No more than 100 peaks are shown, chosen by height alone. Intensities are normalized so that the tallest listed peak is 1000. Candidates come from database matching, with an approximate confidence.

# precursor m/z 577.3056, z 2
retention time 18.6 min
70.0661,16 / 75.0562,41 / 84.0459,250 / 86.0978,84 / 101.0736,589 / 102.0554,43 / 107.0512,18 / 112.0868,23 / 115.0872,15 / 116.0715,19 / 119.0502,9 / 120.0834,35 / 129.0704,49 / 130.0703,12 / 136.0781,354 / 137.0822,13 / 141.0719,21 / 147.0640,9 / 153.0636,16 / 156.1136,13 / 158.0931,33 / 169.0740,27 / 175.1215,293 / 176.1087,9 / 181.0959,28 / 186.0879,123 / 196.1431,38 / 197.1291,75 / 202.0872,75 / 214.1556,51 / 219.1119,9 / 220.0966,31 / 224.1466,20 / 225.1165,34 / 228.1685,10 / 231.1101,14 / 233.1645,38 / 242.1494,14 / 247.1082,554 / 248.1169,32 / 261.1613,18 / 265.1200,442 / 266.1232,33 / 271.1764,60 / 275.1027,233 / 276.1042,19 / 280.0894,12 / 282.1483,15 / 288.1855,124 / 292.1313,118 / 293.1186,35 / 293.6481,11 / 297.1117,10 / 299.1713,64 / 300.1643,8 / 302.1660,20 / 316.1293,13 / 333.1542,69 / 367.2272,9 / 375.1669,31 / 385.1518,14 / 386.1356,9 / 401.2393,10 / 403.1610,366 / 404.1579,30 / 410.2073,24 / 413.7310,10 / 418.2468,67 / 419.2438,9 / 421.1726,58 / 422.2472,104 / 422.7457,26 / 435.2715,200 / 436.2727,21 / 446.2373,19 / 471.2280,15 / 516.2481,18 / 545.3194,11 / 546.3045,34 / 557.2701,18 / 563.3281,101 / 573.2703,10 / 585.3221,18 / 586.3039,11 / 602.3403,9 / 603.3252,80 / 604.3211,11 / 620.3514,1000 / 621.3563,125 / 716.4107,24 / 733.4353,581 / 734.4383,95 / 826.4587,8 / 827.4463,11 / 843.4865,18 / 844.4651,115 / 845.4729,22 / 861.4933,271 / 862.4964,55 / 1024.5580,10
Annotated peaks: 175.1215 (y1), 435.2715 (y3), 563.3281 (y4), 620.3514 (y5), 733.4353 (y6), 861.4933 (y7), 1024.5580 (y8), 421.1726 (b3), 158.0931 (y1-NH3), 271.1764 (y2-NH3), 418.2468 (y3-NH3), 545.3194 (y4-H2O), 546.3045 (y4-NH3), 603.3252 (y5-NH3), 302.1660 (y5-NH3^2+), 716.4107 (y6-NH3), 844.4651 (y7-NH3), 275.1027 (b2-H2O), 403.1610 (b3-H2O), 516.2481 (b4-H2O), 573.2703 (b5-H2O), 102.0554 (a1), 265.1200 (a2), 186.0879 (int GQ), 214.1556 (int QL-CO), 233.1645 (int FL-CO), 242.1494 (int QL), 261.1613 (int FL), 292.1313 (int YQ), 299.1713 (int QLG), 333.1542 (int GQF), 446.2373 (int LGQF), 84.0459 (imm E-H2O), 86.0978 (imm L/I), 101.0736 (imm Q), 112.0868 (imm R-NH3), 136.0781 (imm Y), 137.0822 (imm Y 13C), 266.1232 (a2 13C), 276.1042 (b2-H2O 13C), 404.1579 (b3-H2O 13C), 419.2438 (y3-NH3 13C), 436.2727 (y3 13C), 604.3211 (y5-NH3 13C), 621.3563 (y5 13C), 734.4383 (y6 13C), 845.4729 (y7-NH3 13C), 862.4964 (y7 13C)
Proposed sequence: EYQLGQFLR 99%
PTMs: none
Elemental formula: C53H80N14O15
Backbone bonds with an ion: 7 of 8
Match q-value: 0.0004

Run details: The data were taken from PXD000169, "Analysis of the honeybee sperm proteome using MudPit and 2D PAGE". Sample source (organism): Apis mellifera. Sample details: material: sperm; time: adult male, 2-3 weeks after emergence; method: MudPIT, strong cation exchange then C18, Agilent QTOF. Enzymatic digestion was performed using trypsin.